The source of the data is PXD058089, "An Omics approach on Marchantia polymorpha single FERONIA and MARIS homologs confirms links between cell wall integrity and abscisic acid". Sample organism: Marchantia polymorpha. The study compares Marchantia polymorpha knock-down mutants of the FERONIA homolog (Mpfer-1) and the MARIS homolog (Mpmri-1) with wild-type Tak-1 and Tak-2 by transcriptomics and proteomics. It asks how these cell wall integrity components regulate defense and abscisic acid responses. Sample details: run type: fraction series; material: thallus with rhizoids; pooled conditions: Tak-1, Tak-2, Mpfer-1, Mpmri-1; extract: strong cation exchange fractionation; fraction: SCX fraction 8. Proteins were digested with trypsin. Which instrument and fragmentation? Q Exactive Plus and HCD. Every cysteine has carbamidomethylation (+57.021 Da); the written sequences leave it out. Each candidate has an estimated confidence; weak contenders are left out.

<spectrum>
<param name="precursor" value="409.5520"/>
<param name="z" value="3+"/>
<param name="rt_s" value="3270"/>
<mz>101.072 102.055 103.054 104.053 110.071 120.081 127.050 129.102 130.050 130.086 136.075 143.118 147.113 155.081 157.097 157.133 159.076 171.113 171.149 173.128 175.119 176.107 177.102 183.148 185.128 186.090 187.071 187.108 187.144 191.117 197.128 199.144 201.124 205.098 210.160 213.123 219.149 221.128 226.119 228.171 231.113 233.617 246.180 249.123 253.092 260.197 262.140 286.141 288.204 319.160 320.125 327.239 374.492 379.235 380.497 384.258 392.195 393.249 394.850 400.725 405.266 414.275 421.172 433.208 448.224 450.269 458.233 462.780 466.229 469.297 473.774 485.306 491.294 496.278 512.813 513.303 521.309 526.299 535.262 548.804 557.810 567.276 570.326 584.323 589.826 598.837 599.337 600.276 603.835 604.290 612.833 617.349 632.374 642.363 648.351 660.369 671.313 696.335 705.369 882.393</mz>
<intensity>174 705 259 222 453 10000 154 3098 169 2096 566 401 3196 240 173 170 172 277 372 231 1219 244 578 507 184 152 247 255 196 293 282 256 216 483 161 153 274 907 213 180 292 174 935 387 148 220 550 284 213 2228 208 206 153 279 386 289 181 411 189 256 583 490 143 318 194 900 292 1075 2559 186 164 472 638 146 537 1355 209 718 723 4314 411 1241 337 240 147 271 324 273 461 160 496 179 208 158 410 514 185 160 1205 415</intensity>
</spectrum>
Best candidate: KVVGEFTFGDK
Assignment confidence: high
Alternative assignments: -
Modifications: none
Calculated mass: 1225.6343 Da
Precursor error: -0.1 ppm
Order not shown by the fragments: K1-V2
Peak annotations: [(102.055, "E immonium"), (120.081, "F immonium"), (129.102, "y1-H2O+"), (130.086, "y1-NH3+"), (147.113, "y1+"), (157.097, "VG internal"), (159.076, "GE-CO internal"), (171.149, "VV-CO internal"), (177.102, "FG-CO internal"), (187.071, "GE internal"), (199.144, "VV internal"), (205.098, "FG internal"), (210.160, "b2-H2O+"), (221.128, "FT-CO internal"), (228.171, "b2+"), (231.113, "FT-H2O internal"), (233.617, "y4++"), (249.123, "FT internal"), (262.140, "y2+"), (286.141, "VGE internal"), (319.160, "y3+"), (320.125, "FGD internal"), (327.239, "b3+"), (384.258, "b4+"), (421.172, "TFGD internal"), (433.208, "VGEF internal"), (448.224, "y4-H2O+"), (466.229, "y4+"), (485.306, "a5+"), (496.278, "b5-NH3+"), (513.303, "b5+"), (567.276, "y5+"), (632.374, "a6+"), (642.363, "b6-H2O+"), (660.369, "b6+"), (696.335, "y6-H2O+"), (882.393, "y8-H2O+")]